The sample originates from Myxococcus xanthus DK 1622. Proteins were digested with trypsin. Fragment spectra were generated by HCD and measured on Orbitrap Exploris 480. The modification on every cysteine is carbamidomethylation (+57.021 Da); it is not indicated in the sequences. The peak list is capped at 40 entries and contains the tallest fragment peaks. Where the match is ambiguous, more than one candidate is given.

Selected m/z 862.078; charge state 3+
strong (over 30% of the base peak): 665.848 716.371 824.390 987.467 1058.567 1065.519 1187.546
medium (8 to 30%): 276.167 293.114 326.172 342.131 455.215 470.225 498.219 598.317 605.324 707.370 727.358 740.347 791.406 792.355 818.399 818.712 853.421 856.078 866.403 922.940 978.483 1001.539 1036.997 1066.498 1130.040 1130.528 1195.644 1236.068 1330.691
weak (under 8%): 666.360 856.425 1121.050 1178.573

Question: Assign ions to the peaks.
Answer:
276.167 y_2 +TR
605.324 y_5 +TVE
791.406 y_6 +W
1001.539 y_8 +PL
1058.567 y_9 +G
1195.644 y_10 +H
598.317 y_10++
727.358 y_12++ +EE
866.403 y_14++ +YD
922.940 y_15++ +L
987.467 y_16++ +E
1036.997 y_17++ +V
1065.519 y_18++ +G
1130.040 y_19++ +E
1187.546 y_20++ +D
1236.068 y_21++ +P
824.390 y_21+++
326.172 b_3 +LPD
455.215 b_4 +E
740.347 b_7 +GVE
853.421 b_8 +L
792.355 b_14++
856.078 parent-H2O+++
342.131 int(PDE)
498.219 int(PDEGV)

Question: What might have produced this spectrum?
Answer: LPDEGVELYDEEHGPLWTVETR (0.99)